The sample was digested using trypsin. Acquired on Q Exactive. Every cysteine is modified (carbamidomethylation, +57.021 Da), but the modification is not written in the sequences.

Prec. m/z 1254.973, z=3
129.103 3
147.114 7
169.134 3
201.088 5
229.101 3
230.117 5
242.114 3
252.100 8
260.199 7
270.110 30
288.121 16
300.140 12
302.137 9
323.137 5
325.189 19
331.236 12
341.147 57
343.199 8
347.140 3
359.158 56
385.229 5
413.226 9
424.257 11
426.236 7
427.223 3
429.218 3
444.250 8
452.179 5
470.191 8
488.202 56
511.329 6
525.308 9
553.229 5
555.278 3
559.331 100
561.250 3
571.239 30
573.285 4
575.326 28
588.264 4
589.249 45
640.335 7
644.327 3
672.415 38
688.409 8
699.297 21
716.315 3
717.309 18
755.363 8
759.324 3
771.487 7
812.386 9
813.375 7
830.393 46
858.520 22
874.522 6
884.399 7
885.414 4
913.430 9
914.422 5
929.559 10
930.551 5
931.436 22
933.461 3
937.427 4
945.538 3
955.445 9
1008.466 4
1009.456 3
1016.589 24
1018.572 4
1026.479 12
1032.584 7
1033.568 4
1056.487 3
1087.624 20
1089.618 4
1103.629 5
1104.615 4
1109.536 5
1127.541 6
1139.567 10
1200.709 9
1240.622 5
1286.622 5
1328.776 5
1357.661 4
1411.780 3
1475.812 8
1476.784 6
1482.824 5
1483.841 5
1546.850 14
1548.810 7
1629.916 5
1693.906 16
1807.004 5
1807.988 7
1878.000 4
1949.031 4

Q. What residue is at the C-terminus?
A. Lysine, symbol K.

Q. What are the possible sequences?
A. (ac)-GSTAETQLTPVQVTDDEAALFAM(ox)QLASASVLPMALK (confidence 99%)

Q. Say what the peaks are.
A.
147.114 y1
260.199 y2
331.236 y3
559.331 y5
672.415 y6
771.487 y7
858.520 y8
929.559 y9
1016.589 y10
1087.624 y11
1200.709 y12
1328.776 y13
1475.812 y14
1546.850 y15
1693.906 y16
1807.004 y17
288.121 b3
359.158 b4
488.202 b5
589.249 b6
717.309 b7
830.393 b8
931.436 b9
129.103 y1-H2O
1629.916 y16-CH4SO
270.110 b3-H2O
341.147 b4-H2O
470.191 b5-H2O
571.239 b6-H2O
699.297 b7-H2O
812.386 b8-H2O
813.375 b8-NH3
913.430 b9-H2O
914.422 b9-NH3
201.088 int. AE
229.101 int. PM
230.117 int. TQ
300.140 int. PMA
302.137 int. TAE
325.189 int. PVQ
343.199 int. TQL
347.140 int. AM(ox)Q
413.226 int. LPMA
424.257 int. PVQV
426.236 int. TPVQ
444.250 int. TQLT
525.308 int. PVQVT
640.335 int. PVQVTD